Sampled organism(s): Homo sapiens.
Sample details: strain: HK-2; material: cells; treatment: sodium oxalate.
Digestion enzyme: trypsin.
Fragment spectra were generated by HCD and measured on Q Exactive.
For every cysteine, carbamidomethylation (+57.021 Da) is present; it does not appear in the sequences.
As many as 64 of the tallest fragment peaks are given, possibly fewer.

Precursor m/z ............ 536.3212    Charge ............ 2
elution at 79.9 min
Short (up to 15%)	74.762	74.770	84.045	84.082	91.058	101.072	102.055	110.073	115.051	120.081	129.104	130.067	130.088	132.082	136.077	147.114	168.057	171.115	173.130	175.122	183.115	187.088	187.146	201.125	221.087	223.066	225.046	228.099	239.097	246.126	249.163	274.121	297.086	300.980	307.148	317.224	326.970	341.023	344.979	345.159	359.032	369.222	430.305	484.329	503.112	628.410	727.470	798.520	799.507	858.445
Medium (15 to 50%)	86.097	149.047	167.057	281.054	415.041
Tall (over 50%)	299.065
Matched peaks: {"L/I immonium": 86.097, "y6": 628.410, "a2": 246.126, "y8": 798.520, "b2": 274.121, "b3": 345.159, "y1-H2O": 129.104, "K-NH3 immonium": 84.082, "y7": 727.470, "y1": 147.114, "y1-NH3": 130.088, "y3": 317.224, "y4": 430.305}
Peptide: SWAVPTLGLK [99%]
Mods: none; Chemical formula: C51H82N12O13; Calculated monoisotopic mass: 1070.6124 Da; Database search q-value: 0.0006; Protein match: Cytochrome c oxidase subunit 2 (MT-CO2, P00403); Position in protein: 162-171; Species: Homo sapiens; Specificity: one end was not made by the enzyme